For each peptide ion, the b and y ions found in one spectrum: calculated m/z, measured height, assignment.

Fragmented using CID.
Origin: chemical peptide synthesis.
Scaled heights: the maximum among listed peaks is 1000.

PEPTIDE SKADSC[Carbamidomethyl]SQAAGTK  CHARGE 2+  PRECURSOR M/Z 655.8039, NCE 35
216.134(189) <b2>
248.160(38) <y2>
287.171(113) <b3>
305.182(132) <y3>
376.219(132) <y4>
402.198(264) <b4>
447.256(132) <y5>
455.208(19) <y9++>
468.198(38) <b9++>
489.230(76) <b5>
503.717(19) <b10++>
512.722(19) <y10++>
548.240(38) <y11++>
575.315(76) <y6>
582.751(19) <b12++>
612.288(113) <y12++>
649.261(76) <b6>
662.347(57) <y7>
736.293(38) <b7>
822.377(226) <y8>
864.352(57) <b8>
909.409(566) <y9>
935.389(113) <b9>
1006.426(226) <b10>
1024.436(490) <y10>
1063.447(38) <b11>
1095.474(1000) <y11>
1164.495(76) <b12>

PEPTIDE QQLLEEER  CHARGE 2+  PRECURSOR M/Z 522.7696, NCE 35
304.162(182) <y2>
394.711(91) <y6++>
433.204(500) <y3>
562.247(1000) <y4>
675.331(364) <y5>
788.415(227) <y6>

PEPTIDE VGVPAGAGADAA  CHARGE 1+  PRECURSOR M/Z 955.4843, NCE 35
475.215(10) <y6>
481.277(10) <b6>
532.236(70) <y7>
552.314(70) <b7>
609.336(20) <b8>
680.373(90) <b9>
700.326(1000) <y9>
795.400(180) <b10>
799.394(80) <y10>
856.416(10) <y11>
866.437(300) <b11>

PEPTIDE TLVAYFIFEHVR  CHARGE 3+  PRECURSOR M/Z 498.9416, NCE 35
215.139(70) <b2>
314.207(20) <b3>
555.790(30) <y8++>
591.309(100) <y9++>
640.843(1000) <y10++>

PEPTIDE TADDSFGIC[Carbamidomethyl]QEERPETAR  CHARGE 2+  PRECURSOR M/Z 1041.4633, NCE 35
347.204(30) <y3>
573.299(110) <y5>
638.291(10) <y10++>
694.268(10) <b7>
723.344(20) <y12++>
729.400(70) <y6>
796.878(30) <y13++>
840.394(1000) <y14++>
858.443(70) <y7>
897.907(500) <y15++>
955.421(50) <y16++>
987.485(20) <y8>
1224.484(20) <b11>
1353.526(20) <b12>
1509.627(40) <b13>
1735.723(40) <b15>
1907.808(20) <b17>